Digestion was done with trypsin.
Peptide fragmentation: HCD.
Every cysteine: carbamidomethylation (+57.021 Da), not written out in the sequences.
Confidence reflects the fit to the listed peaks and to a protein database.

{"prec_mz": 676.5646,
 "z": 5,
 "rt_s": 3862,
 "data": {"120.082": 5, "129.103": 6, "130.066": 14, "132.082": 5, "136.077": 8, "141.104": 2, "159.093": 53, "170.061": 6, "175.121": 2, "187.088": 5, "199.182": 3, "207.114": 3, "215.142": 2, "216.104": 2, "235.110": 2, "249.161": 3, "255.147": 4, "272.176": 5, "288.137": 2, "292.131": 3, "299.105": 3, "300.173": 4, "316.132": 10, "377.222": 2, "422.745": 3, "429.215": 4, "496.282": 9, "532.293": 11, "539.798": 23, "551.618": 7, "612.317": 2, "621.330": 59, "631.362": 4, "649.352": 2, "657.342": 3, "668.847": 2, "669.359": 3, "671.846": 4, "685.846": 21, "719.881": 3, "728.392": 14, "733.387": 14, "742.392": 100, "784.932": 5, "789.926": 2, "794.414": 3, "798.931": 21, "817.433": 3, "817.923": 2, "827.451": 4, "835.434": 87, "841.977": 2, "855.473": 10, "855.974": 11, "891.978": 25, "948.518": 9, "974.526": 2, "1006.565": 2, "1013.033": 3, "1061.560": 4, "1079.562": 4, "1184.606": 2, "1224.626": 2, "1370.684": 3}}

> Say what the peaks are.
742.39 [b13++] | 835.43 [y13++] | 621.33 [y10++] | 159.09 [Imm-W] | 891.98 [y14++] | 539.80 [y9++] | 798.93 [b14++] | 685.85 [b12++] | 733.39 [b13-H2O++] | 855.97 [b15++ isotope] | 532.29 [y4] | 316.13 [internal WE] | 855.47 [b15++] | 948.52 [b16++] | 496.28 [y8++] | 136.08 [Imm-Y] | 120.08 [Imm-F] | 272.18 [y2] | 300.17 [internal LW] | 827.45 [y7-NH3] | 255.15 [y2-NH3] | 1079.56 [b9] | 631.36 [y5] | 429.22 [internal LWE] | 1061.56 [b9-H2O] | 207.11 [internal FS-CO] | 1370.68 [b12] | 292.13 [internal SFG] | 657.34 [b11++] | 1013.03 [b17++] | 669.36 [y11-NH3++] | 422.75 [y7++] | 794.41 [b7] | 789.93 [b14-H2O++] | 1224.63 [y10-NH3] | 235.11 [internal FS] | 288.14 [internal WE-CO] | 175.12 [y1] | 974.53 [y8-NH3]

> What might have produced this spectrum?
{"KFSTKSDVWSFGILLWEIYSFGRVPYPR": "99%"}

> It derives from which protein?
Tyrosine-protein kinase CSK (CSK, P41240), residues 362 to 389.

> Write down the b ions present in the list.
b7, b9, b11, b12, b13, b14, b15, b16 and b17.